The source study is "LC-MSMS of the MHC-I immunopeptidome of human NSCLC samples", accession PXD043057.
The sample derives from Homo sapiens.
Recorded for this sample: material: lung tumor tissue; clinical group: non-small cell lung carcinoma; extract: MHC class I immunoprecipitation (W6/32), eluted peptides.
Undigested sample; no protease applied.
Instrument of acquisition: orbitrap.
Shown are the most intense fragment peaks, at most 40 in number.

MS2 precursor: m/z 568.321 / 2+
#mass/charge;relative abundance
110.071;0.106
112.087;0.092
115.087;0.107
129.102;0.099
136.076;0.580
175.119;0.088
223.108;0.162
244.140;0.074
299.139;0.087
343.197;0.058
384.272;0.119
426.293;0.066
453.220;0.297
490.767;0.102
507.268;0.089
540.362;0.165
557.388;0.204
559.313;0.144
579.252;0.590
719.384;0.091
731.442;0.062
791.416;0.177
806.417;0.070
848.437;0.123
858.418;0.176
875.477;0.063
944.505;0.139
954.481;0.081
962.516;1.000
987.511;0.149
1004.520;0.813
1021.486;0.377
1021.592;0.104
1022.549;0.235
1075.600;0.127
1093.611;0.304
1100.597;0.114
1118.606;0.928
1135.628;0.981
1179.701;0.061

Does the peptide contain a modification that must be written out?
None to report.

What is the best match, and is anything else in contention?
SRYGDIRRL, probability 99%

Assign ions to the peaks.
R-NH3 immonium (112.087) | Y immonium (136.076) | b(2) (244.140) | y(3)-H2O (426.293) | y(4)-NH3 (540.362) | y(4) (557.388) | parent-H2O^2 (559.313) | b(5) (579.252) | b(7) (848.437) | y(7)-NH3 (875.477) | b(8)-NH3 (987.511) | parent (1135.628)

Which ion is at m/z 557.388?
Ion: y(4). m/z: 557.388. Corresponds to the last 4 residues (IRRL), charge 1+.

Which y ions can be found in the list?
y4.

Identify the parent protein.
U11/U12 small nuclear ribonucleoprotein 35 kDa protein (SNRNP35, Q16560), residues 72 to 80.

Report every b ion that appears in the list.
b2, b5 and b7.